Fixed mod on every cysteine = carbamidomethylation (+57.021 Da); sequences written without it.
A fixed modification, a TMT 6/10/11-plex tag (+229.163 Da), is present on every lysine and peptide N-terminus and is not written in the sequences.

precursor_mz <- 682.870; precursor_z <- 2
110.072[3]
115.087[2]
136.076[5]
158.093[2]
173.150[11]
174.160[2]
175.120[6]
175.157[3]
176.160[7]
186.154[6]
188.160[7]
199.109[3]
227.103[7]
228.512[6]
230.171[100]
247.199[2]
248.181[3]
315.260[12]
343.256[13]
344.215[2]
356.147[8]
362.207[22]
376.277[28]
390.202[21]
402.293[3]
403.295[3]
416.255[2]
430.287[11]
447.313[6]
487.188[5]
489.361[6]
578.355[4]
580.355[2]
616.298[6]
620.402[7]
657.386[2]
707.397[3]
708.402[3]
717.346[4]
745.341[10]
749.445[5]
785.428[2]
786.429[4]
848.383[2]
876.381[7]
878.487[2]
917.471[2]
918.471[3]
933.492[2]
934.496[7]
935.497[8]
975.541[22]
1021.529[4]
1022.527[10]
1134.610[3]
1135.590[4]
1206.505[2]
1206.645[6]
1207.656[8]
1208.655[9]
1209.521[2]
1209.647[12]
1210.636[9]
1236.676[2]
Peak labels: 230.171: whole tag; 376.277: y1; 975.541: y6; 362.207: a1; 390.202: b1; 745.341: b4; 356.147: int. PEE; 620.402: y3; 876.381: b5; 489.361: y2; 616.298: b3; 749.445: y4; 487.188: int. PEEM; 717.346: a4; 848.383: a5; 878.487: y5
Proposed peptides: {"CPEEMLK": 0.99}
Modified residues: only the fixed ones
Molecular formula: C53[13C]8H103N11[15N]2O17S2
Calculated mass: 1363.7245 Da
Share of listed intensity explained: 52%
Cleavages seen: 6 of 6
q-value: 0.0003

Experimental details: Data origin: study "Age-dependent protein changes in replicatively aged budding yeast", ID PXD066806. Sampled organism(s): Saccharomyces cerevisiae. Sample conditions: strain: BY4743 (diploid); material: isolated nuclei. Enzymatic digestion was performed using trypsin. Instrument used: Q Exactive.